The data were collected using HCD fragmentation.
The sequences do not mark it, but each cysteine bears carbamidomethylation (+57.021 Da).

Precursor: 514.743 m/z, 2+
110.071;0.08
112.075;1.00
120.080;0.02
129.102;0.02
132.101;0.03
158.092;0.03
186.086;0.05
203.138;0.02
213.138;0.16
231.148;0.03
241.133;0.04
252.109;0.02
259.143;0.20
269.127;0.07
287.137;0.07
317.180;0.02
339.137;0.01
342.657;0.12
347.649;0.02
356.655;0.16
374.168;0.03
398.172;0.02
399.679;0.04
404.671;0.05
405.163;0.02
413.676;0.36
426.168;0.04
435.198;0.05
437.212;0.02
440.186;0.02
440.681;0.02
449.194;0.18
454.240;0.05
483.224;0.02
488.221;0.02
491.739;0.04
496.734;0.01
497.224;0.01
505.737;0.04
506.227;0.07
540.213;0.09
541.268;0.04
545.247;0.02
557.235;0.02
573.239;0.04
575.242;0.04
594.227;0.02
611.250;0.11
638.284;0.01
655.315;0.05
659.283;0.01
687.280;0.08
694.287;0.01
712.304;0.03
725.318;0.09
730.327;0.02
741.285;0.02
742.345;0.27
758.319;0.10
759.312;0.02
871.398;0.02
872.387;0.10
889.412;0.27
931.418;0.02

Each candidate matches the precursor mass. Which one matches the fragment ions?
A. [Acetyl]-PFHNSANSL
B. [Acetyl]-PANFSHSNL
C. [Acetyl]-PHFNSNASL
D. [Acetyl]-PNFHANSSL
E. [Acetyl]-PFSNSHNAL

The answer is E, [Acetyl]-PFSNSHNAL.

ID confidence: almost certain
Explained peaks: 110.07 imm H, 112.08 a1, 120.08 imm F, 132.10 y1, 158.09 internal NA-28, 186.09 internal NA, 203.14 y2, 252.11 internal HN, 259.14 a2, 269.13 b2-18, 287.14 b2, 317.18 y3, 339.14 internal NSH, 347.65 b6-18^2+, 356.66 b6^2+, 374.17 b3, 404.67 b7-18^2+, 405.16 b7-17^2+, 413.68 b7^2+, 437.21 y4-17, 440.19 b8-18^2+, 440.68 b8-17^2+, 449.19 b8^2+, 454.24 y4, 505.74 precursor-18^2+, 506.23 precursor-17^2+, 541.27 y5, 557.24 b5-18, 575.24 b5, 638.28 y6-17, 655.32 y6, 694.29 b6-18, 712.30 b6, 725.32 y7-17, 742.35 y7, 871.40 y8-18, 872.39 y8-17, 889.41 y8